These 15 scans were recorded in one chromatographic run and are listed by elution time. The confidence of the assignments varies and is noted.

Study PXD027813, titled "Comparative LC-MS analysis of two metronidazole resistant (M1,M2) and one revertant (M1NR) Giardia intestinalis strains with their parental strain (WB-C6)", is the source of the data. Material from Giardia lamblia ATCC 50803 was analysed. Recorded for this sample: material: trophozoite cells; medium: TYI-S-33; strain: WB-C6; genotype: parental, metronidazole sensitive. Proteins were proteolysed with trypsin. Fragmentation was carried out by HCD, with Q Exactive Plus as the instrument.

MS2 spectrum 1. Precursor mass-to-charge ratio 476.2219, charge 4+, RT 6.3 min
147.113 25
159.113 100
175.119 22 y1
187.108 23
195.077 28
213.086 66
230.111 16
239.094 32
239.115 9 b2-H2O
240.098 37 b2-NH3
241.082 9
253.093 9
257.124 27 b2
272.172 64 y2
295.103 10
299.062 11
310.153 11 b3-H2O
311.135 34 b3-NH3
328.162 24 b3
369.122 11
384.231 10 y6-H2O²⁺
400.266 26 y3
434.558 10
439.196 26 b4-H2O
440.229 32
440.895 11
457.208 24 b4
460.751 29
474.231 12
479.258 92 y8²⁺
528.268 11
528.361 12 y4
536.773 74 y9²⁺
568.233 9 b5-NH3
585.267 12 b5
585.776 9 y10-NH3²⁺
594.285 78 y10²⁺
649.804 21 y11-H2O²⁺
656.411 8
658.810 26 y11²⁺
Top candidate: QQAEQEDDGDEQKKPR selected as M+1, near certain, 99%

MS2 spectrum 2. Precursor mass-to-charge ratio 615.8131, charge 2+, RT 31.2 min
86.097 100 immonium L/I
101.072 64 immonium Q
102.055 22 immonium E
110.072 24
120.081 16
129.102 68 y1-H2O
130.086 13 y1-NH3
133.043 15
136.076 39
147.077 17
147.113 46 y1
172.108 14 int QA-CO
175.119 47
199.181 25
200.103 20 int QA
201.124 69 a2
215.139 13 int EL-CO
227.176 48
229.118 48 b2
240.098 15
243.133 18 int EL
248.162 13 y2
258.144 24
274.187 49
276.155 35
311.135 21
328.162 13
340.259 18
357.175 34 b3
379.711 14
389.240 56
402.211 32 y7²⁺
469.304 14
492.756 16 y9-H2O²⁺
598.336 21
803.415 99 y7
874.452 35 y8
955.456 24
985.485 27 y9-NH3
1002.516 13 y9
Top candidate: VEQAPSELETK, near certain, 99%

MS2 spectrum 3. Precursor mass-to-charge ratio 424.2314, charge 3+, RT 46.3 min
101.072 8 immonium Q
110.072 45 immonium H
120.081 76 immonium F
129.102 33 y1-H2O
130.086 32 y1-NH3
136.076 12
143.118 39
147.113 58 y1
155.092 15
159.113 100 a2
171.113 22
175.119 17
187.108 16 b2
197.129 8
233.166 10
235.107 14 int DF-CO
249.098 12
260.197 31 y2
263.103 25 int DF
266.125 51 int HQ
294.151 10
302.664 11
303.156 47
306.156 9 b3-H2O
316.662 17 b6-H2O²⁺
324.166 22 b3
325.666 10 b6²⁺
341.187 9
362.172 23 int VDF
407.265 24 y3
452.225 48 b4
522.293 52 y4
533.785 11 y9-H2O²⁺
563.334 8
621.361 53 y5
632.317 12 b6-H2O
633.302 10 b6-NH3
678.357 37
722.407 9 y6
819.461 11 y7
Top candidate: SVHQPTVDFIK, near certain, 99%

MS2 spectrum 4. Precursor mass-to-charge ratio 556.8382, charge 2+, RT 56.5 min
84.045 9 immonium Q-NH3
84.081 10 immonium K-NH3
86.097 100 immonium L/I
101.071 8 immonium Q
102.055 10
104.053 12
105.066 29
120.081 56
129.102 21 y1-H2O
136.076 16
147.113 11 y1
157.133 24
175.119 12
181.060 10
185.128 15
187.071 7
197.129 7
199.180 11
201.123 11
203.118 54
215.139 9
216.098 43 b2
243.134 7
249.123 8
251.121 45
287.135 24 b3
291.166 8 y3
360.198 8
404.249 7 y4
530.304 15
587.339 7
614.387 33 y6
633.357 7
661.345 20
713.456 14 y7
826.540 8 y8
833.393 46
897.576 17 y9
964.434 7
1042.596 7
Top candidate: SQAIVPIISGK, near certain, 99%

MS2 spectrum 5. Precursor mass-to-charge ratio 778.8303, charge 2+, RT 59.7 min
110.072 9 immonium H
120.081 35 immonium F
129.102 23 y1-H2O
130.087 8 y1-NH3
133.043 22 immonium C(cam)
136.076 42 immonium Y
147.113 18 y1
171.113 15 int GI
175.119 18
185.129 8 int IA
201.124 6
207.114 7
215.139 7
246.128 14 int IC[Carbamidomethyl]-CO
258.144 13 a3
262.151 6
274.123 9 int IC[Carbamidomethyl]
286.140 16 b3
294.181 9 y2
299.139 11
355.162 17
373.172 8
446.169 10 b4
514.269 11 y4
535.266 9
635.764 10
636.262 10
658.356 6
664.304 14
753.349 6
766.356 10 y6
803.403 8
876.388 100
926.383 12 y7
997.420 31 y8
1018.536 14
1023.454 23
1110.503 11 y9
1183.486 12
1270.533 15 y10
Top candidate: DGIC[Carbamidomethyl]IAC[Carbamidomethyl]HDGYFK selected as M+1, very likely, 90%

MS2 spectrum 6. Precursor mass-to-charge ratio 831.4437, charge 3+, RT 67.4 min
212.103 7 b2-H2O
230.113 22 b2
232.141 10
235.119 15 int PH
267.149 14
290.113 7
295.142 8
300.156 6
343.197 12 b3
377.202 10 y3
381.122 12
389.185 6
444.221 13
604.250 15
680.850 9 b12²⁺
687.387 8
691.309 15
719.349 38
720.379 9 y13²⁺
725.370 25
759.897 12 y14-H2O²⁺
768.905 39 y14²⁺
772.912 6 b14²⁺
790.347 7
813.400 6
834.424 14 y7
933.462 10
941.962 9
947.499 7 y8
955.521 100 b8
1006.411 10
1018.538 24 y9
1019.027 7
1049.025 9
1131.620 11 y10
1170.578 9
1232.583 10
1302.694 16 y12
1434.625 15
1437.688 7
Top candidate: TQLLLDRDPHGNIAISQIETEK selected as M+1, very likely, 90%

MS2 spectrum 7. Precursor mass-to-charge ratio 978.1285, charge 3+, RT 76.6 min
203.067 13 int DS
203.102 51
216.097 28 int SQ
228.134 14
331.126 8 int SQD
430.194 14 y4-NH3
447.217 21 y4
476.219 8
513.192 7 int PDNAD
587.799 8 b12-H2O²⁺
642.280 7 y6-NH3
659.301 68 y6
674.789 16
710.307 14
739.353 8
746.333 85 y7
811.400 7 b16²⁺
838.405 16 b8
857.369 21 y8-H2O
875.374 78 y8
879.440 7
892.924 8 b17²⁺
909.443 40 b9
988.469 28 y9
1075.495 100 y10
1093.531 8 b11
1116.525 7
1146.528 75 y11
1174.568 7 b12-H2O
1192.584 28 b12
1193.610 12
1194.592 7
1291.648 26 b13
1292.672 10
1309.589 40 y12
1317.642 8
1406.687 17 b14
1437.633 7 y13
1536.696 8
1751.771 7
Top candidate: GSQDSLLHAPSVVDSQYASLESPDNADK selected as M+2, near certain, 99%

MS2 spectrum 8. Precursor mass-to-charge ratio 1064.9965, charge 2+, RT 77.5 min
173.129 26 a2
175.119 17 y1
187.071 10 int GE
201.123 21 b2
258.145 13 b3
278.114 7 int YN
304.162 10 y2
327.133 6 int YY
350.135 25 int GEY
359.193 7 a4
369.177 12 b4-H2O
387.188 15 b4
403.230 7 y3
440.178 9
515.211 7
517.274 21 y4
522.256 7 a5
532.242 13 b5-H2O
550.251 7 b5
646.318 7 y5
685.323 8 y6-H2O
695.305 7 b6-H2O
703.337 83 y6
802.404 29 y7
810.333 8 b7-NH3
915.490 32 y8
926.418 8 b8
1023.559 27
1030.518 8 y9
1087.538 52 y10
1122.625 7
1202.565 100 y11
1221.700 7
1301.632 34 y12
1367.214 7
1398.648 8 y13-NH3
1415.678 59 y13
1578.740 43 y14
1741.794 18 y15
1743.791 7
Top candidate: SIGEYYNVDGDLVGENVER selected as M+1, near certain, 99%

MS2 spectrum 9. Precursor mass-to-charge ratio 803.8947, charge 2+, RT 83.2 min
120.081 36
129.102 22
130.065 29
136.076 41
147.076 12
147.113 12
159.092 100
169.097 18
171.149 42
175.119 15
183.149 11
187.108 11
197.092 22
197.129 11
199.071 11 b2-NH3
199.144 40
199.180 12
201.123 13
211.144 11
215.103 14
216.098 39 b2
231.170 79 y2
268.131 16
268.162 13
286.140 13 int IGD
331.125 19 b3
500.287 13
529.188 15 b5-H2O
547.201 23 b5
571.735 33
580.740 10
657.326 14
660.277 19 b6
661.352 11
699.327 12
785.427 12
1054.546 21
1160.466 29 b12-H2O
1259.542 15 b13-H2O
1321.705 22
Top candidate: SQDSEIGDGTTSVVVL, very likely, 90%

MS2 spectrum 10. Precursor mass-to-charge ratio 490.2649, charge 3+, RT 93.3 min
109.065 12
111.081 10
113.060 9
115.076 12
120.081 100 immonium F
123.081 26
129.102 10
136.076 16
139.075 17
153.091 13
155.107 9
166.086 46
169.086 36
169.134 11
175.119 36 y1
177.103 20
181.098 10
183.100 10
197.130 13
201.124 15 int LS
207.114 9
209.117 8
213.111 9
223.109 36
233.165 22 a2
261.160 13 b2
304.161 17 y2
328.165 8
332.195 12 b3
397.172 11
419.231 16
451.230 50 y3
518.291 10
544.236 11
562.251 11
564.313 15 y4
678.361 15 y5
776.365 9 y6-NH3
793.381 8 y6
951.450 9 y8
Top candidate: LFAALSADNLFER selected as M+2, very likely, 90%

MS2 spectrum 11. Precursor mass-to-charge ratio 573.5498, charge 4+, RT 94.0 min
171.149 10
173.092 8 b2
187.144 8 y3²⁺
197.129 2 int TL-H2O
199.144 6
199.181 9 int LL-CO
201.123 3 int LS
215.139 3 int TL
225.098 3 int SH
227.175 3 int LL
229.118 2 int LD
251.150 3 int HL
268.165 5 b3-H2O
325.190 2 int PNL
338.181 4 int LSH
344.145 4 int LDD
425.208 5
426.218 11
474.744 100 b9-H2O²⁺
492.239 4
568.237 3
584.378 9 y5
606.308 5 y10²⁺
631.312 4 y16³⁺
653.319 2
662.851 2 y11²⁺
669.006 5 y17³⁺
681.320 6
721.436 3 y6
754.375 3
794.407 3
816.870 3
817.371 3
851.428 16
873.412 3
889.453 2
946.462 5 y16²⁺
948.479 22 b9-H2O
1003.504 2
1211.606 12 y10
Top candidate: ATLLDDLSHLPDYDHPNLIK selected as M+1, very likely, 90%

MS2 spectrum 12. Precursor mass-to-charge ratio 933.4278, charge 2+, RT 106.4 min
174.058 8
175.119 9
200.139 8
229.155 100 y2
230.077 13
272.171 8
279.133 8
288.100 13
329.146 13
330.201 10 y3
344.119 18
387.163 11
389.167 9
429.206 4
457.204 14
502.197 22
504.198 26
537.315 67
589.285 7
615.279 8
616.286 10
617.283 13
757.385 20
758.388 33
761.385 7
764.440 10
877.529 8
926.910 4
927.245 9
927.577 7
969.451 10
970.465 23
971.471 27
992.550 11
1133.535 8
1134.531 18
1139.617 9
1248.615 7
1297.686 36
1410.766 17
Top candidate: ADEALETADAVSMTMTPL, toss-up, 55%

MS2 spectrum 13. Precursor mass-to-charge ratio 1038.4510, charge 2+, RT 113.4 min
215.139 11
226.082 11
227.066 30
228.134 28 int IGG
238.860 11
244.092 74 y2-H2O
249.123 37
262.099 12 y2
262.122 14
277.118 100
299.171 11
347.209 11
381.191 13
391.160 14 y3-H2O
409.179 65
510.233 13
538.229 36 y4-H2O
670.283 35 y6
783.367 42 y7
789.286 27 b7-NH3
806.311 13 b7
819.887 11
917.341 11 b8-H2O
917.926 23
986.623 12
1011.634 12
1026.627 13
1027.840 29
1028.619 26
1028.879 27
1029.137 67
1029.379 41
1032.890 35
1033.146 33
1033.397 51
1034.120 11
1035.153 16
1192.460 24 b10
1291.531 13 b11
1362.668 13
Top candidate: MTNEC[Carbamidomethyl]GIEEQVIGGFFEN selected as M+2, very likely, 90%

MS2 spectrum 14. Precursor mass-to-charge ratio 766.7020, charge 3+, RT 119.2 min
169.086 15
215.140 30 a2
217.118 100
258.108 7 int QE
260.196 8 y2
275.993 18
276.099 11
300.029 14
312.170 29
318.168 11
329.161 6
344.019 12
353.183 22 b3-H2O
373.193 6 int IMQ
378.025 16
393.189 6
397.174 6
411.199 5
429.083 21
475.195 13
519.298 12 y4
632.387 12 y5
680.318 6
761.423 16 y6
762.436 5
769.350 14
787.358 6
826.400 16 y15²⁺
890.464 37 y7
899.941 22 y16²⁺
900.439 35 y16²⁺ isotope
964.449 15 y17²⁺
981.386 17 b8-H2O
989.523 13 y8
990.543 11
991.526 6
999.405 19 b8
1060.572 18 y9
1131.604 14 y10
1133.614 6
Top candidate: ELQEFSENPAAAVEEIMQLK plus a sodium ion in place of a proton (+21.982 Da), site not determined, very likely, 90%

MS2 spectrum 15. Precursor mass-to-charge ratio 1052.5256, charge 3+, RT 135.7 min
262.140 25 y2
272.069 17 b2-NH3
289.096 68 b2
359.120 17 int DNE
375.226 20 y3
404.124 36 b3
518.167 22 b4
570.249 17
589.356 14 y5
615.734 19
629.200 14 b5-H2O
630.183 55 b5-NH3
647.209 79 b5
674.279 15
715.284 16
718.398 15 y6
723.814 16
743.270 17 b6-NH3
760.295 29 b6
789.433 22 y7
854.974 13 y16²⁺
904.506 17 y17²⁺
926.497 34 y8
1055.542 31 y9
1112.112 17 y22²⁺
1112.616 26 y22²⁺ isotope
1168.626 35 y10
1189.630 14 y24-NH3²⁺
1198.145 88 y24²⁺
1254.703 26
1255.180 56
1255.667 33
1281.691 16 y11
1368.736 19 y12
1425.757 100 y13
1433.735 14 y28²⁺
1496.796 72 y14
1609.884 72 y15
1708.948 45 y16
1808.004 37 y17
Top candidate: C[Carbamidomethyl]QDNEIGDGTTGVVVLAGSLLEHAETLLDK selected as M+1, near certain, 99%